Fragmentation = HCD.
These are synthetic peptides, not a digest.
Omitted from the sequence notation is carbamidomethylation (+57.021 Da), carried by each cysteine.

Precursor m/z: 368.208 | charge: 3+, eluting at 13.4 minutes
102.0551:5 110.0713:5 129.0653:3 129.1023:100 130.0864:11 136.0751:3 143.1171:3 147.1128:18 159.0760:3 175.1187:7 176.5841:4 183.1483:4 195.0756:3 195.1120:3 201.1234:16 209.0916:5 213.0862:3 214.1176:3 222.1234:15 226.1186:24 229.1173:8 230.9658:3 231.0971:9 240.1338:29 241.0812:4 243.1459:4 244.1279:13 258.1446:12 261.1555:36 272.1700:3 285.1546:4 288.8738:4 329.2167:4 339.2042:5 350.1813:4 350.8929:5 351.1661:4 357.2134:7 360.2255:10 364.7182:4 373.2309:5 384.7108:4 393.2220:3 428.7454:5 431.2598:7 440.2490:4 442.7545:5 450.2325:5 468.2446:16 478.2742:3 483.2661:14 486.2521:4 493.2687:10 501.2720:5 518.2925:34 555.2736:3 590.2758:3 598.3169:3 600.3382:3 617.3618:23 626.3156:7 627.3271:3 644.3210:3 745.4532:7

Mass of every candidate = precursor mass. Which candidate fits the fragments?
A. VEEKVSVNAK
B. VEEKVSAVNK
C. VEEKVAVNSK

B fits best. b and y ions matched in the spectrum: 8 for A, 10 for B and 7 for C.

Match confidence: confident
Fragment annotation: 102.0551 (immonium E); 129.1023 (y1-H2O); 130.0864 (y1-NH3); 147.1128 (y1); 201.1234 (a2); 229.1173 (b2); 240.1338 (int(VSA-H2O)); 243.1459 (y2-H2O); 244.1279 (y2-NH3); 258.1446 (int(VSA)); 261.1555 (y2); 285.1546 (int(AVN)); 339.2042 (int(EKV-H2O)); 357.2134 (int(EKV)); 360.2255 (y3); 364.7182 (y7-NH3^2+); 373.2309 (y7^2+); 428.7454 (y8-H2O^2+); 431.2598 (y4); 468.2446 (b4-H2O); 486.2521 (b4); 493.2687 (y9-H2O^2+); 501.2720 (y5-NH3); 518.2925 (y5); 600.3382 (y6-NH3); 617.3618 (y6); 745.4532 (y7)